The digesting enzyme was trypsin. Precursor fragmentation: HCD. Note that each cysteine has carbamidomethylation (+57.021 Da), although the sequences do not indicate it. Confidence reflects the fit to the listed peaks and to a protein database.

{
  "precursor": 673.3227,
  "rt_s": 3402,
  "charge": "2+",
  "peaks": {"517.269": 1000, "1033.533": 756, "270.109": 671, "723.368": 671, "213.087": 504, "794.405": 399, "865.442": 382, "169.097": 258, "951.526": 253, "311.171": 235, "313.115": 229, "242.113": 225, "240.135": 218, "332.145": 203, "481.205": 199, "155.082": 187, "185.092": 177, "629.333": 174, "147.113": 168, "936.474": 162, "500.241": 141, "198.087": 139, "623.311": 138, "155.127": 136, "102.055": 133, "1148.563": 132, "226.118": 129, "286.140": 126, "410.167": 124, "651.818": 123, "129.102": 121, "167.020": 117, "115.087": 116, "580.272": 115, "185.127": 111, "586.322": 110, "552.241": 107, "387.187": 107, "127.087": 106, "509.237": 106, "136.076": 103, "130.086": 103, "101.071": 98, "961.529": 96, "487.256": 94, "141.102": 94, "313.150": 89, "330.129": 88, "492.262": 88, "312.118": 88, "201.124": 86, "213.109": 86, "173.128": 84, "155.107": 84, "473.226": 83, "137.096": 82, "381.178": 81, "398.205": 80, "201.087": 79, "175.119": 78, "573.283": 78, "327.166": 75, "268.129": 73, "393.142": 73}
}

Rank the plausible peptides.
(carb)-GPDPAAAPYSTQK [secure]

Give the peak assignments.
101.071 imm(Q); 129.102 y1-H2O; 130.086 y1-NH3; 136.076 imm(Y); 141.102 int(PA-CO); 147.113 y1; 169.097 int(PA); 185.092 int(PD-CO); 198.087 b2; 213.087 int(PD); 240.135 int(PAA); 311.171 int(PAAA); 313.115 b3; 381.178 int(PDPA); 410.167 b4; 481.205 b5; 517.269 y10(2+); 552.241 b6; 623.311 y12(2+); 723.368 y6; 794.405 y7; 865.442 y8; 936.474 y9; 1033.533 y10; 1148.563 y11

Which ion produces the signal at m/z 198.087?
m/z 198.087: b2, the first 2 residues (GP), charge 1+.

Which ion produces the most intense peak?
Identity of m/z 517.269: y10(2+) - the last 10 residues (PAAAPYSTQK), charge 2+.

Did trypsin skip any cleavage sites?
Zero missed sites.

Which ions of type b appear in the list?
b2, b3, b4, b5 and b6.